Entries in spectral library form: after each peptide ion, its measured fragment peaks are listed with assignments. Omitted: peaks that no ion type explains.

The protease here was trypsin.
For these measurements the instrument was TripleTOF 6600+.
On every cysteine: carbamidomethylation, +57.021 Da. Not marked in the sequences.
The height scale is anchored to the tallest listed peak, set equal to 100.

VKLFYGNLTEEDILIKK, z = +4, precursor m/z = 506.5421
120.081	41	F immonium
129.102	64	y1-H2O
136.076	39	Y immonium
147.114	15	y1
203.104	20	int. TE-CO
228.168	8	b2
231.098	24	int. TE
275.207	17	y2
342.205	8	int. DIL
388.294	23	y3
411.727	7	b7++
485.289	22	y8-H2O++
488.321	8	b4
494.293	34	y8++
501.378	30	y4
502.279	7	prec-NH3++++
614.455	7	y5
649.862	7	y11-NH3++
658.378	10	y11++
708.412	19	b6
729.480	18	y6
768.412	8	y13++
805.417	12	b7-NH3
822.447	55	b7
840.517	9	y7-H2O
858.531	7	y7
969.559	7	y8-H2O
987.570	28	y8
1088.628	100	y9
1201.693	17	y10
1355.732	27	y12-NH3
1372.771	19	y12
1518.805	17	y13-NH3
How sure: very high

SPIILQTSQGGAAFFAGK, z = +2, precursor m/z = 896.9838
129.101	10	y1-H2O
157.100	26	a2
185.094	21	b2
204.133	36	y2
275.170	16	y3
298.176	78	b3
383.269	28	a4
411.260	100	b4
422.248	16	y4
506.333	13	b5-H2O
524.345	96	b5
569.304	26	y5
640.345	34	y6
652.406	42	b6
736.421	16	b7-NH3
825.432	26	y9
1040.522	16	y11
1135.602	16	b12-H2O
1141.564	26	y12
1252.599	57	y13-NH3
1269.625	10	y13
1382.688	16	y14
How sure: very high

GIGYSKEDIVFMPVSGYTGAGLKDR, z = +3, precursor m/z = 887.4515
120.080	23	F immonium
136.075	12	Y immonium
175.117	9	y1
197.129	9	int. PV
200.141	15	a3
284.160	6	int. PVS
373.176	6	int. KED
588.350	15	y5
605.322	6	b11++
651.838	6	y13-H2O++
716.410	9	y7
719.350	9	b13++
799.907	9	y15++
817.469	18	y8
850.389	15	b8
963.481	18	b9
980.526	15	y9
1037.543	21	y10
1062.554	39	b10
1124.578	41	y11
1209.619	36	b11
1223.654	9	y12
1320.694	100	y13
1322.666	6	b12-H2O
1340.676	27	b12
1451.742	12	y14
How sure: very high

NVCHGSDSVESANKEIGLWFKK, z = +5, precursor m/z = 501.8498
129.101	31	y1-H2O
147.114	14	y1
159.089	17	W immonium
169.096	20	int. SV-H2O
186.124	76	a2
187.107	14	int. SV
189.087	16	int. ES-CO
217.082	8	int. ES
275.209	11	y2
304.683	8	y4++
357.194	10	int. GLW
389.737	14	y6++
422.276	28	y3
579.322	14	y15+++
608.356	47	y4
617.653	14	y16+++
667.377	20	y11++
721.427	11	y5
778.453	24	y6
824.944	8	y14++
839.325	8	b8-H2O
891.535	15	y7
1020.581	15	y8
1146.561	22	y20++
1420.786	39	y12
1531.825	79	y13-H2O
1549.836	100	y13
How sure: very high